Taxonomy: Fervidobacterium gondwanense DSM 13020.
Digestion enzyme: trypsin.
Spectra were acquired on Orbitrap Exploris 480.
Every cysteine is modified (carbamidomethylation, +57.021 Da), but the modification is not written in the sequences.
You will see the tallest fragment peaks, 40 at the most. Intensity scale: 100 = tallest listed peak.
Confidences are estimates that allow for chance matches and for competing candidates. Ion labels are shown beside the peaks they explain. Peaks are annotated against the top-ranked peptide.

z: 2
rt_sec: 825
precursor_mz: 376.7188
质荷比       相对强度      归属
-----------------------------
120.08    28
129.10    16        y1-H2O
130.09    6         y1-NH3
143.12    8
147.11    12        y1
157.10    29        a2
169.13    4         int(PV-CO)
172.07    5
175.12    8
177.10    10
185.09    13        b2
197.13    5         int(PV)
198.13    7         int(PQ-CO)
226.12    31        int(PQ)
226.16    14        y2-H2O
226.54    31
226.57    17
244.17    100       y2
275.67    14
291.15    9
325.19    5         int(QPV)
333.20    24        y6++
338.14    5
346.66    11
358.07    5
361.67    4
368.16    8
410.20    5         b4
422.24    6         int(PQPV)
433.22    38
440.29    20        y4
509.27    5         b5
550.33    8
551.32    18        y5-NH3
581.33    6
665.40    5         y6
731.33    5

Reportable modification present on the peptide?
None to report.

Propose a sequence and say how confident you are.
SPQPVPK 99%

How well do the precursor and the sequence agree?
The calculated value is m/z 376.7187, and the resulting error is +0.3 ppm.